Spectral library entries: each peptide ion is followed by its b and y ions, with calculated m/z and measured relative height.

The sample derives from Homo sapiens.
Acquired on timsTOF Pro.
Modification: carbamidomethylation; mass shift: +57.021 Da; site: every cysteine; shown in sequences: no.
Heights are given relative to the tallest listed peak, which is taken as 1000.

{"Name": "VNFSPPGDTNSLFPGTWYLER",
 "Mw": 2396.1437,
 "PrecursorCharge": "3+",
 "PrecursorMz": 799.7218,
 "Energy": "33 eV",
 "mz_values": [304.162, 361.187, 417.246, 448.219, 511.259, 545.272, 580.309, 584.793, 766.388, 792.396, 814.373, 867.436, 915.421, 924.457, 926.947, 975.473, 1021.510, 1029.464, 1092.523, 1116.496, 1149.545, 1168.579, 1229.580, 1281.663, 1368.695, 1376.648],
 "intensity_values": [139, 401, 655, 484, 1000, 592, 167, 697, 651, 293, 202, 342, 303, 376, 366, 258, 812, 167, 240, 216, 195, 631, 286, 160, 199, 181],
 "label": ["y2", "b3", "y3", "b4", "y8²⁺", "b5", "y4", "y9²⁺", "y5", "y13²⁺", "b8", "y6", "b9", "y7", "y16²⁺", "y17²⁺", "y8", "b10", "y19²⁺", "b11", "y20²⁺", "y9", "b12", "y10", "y11", "b13"]}

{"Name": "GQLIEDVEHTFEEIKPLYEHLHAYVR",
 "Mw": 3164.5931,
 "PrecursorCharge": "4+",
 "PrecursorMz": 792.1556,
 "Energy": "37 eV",
 "mz_values": [299.171, 412.255, 699.370, 758.431, 1141.589, 1397.732],
 "intensity_values": [394, 288, 636, 538, 1000, 235],
 "label": ["b3", "b4", "y11²⁺", "y6", "y18²⁺", "y11"]}

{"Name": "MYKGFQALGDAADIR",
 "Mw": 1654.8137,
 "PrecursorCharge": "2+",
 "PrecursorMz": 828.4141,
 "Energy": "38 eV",
 "mz_values": [545.304, 627.296, 660.331, 826.392, 830.437, 1111.524, 1233.622],
 "intensity_values": [391, 268, 493, 688, 1000, 500, 790],
 "label": ["y5", "b5", "y6", "b7", "y8", "b10", "y12"]}

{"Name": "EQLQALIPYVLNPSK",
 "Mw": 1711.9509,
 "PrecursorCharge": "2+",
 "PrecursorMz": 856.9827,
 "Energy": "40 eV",
 "mz_values": [258.108, 331.198, 371.193, 445.241, 499.251, 558.325, 570.288, 657.393, 683.372, 796.456, 917.509, 1030.593, 1143.677, 1214.714, 1342.773, 1455.857],
 "intensity_values": [399, 773, 233, 72, 313, 277, 418, 28, 211, 188, 1000, 152, 114, 155, 150, 127],
 "label": ["b2", "y3", "b3", "y4", "b4", "y5", "b5", "y6", "b6", "b7", "y8", "y9", "y10", "y11", "y12", "y13"]}

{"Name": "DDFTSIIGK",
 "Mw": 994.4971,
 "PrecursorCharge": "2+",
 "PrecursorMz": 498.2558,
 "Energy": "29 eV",
 "mz_values": [204.134, 317.218, 517.334, 566.209, 618.382, 765.451],
 "intensity_values": [698, 476, 770, 1000, 762, 643],
 "label": ["y2", "y3", "y5", "b5", "y6", "y7"]}